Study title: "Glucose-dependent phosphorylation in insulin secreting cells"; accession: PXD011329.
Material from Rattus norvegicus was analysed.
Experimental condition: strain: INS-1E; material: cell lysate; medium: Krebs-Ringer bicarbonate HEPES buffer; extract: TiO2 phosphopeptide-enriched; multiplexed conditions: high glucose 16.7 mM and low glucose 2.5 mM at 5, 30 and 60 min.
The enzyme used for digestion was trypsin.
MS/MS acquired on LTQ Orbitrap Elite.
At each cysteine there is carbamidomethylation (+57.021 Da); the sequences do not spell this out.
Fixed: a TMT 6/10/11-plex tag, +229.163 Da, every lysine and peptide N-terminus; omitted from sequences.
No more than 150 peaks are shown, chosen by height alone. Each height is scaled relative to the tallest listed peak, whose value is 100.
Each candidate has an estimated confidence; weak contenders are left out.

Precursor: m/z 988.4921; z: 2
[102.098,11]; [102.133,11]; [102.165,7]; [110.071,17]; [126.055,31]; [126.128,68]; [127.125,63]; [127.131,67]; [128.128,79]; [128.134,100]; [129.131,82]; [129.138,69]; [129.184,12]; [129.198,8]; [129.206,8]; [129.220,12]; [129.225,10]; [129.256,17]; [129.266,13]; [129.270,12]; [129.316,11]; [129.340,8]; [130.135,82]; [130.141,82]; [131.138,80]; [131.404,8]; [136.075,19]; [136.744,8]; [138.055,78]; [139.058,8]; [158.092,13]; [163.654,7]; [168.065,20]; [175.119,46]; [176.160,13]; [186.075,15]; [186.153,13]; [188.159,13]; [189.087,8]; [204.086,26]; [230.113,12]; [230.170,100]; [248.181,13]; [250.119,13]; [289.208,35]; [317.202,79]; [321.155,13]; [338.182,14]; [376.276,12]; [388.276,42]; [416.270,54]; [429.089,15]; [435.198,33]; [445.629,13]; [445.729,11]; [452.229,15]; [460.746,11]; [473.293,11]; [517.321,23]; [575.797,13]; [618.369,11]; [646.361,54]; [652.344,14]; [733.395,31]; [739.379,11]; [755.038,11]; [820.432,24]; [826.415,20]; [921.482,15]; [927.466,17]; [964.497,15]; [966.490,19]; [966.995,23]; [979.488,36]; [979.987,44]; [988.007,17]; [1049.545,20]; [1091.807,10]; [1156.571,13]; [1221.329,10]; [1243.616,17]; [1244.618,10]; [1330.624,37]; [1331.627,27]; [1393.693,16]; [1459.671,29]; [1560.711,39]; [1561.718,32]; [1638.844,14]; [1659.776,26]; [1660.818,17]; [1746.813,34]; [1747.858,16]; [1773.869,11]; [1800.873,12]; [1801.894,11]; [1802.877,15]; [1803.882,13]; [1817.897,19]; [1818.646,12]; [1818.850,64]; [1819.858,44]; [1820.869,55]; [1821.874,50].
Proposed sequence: SVTESSTQTSSSINYR, probability 0.99
Mods: only the fixed ones
Molecular formula: C78[13C]4H135N22[15N]O33
Error: -0.0 ppm
Share of listed intensity explained: 65%
Cleavages seen: 14 of 15
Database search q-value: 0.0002
Precursor neutral mass: 1974.970 Da
Order not shown by the fragments: S12-I13
Interpreted peaks: 128.134 -> reporter ion, 230.170 -> intact tag, 129.131 -> reporter ion, 130.135 -> reporter ion, 130.141 -> reporter ion, 131.138 -> reporter ion, 317.202 -> b1, 128.128 -> reporter ion, 129.138 -> reporter ion, 126.128 -> reporter ion, 127.131 -> reporter ion, 127.125 -> reporter ion, 416.270 -> b2, 646.361 -> b4, 175.119 -> y1, 979.987 -> parent-H2O^2+ 13C, 388.276 -> a2, 1560.711 -> y14, 1330.624 -> y12, 979.488 -> parent-H2O^2+, 289.208 -> a1, 435.198 -> y3-NH3, 1561.718 -> y14 13C, 733.395 -> b5, 1459.671 -> y13, 1331.627 -> y12 13C, 1659.776 -> y15, 820.432 -> b6, 517.321 -> b3, 826.415 -> y7, 1049.545 -> b8, 136.075 -> imm Y, 927.466 -> y8, 1243.616 -> y11, 1393.693 -> b12-H2O, 452.229 -> y3, 921.482 -> b7, 652.344 -> y5, 338.182 -> y2, 321.155 -> y2-NH3, 158.092 -> y1-NH3, 1156.571 -> y10, 230.113 -> TQ internal, 618.369 -> a4, 739.379 -> y6, 1244.618 -> y11 13C, 189.087 -> ST internal